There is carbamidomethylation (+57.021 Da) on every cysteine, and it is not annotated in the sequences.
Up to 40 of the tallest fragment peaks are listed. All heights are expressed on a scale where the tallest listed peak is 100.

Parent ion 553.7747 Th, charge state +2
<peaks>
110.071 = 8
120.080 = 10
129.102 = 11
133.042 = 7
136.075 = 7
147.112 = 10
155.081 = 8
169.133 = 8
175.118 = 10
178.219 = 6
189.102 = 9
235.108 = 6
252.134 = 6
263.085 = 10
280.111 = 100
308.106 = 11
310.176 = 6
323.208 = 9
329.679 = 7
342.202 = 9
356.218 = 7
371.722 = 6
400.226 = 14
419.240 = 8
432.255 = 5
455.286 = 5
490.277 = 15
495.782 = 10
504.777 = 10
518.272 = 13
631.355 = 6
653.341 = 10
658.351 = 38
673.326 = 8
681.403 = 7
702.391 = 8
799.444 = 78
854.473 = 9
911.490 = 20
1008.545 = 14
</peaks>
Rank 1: CFPAIHAYK
Match probability: 99%
Other candidates: none
PTMs: only the fixed ones | Molecular formula: C52H75N13O12S | Mass error: -2.7 ppm | Share of listed intensity explained: 60% | Bond coverage: 6 of 8 | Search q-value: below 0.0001 | Protein match: Choline transporter-like protein 2 (SLC44A2, Q8IWA5) | Organism: Homo sapiens | Observed mass: 1105.535 Da
Interpreted peaks:
110.071	immonium H
120.080	immonium F
129.102	y1-H2O
133.042	a1
136.075	immonium Y
147.112	y1
235.108	int. AY
280.111	a2
308.106	b2
310.176	y2
400.226	y7 2+
419.240	int. PAIH
490.277	int. PAIHA
518.272	y4
631.355	y5
653.341	int. PAIHAY
702.391	y6
799.444	y7

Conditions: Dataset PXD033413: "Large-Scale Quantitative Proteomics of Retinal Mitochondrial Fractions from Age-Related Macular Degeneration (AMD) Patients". The sample derives from Homo sapiens. Experimental condition: material: retinal pigment epithelium, organelle-enriched fraction; clinical group: no AMD (Minnesota Grading System stage 1). Proteins were digested with trypsin. The measurements were made on Orbitrap Fusion Lumos.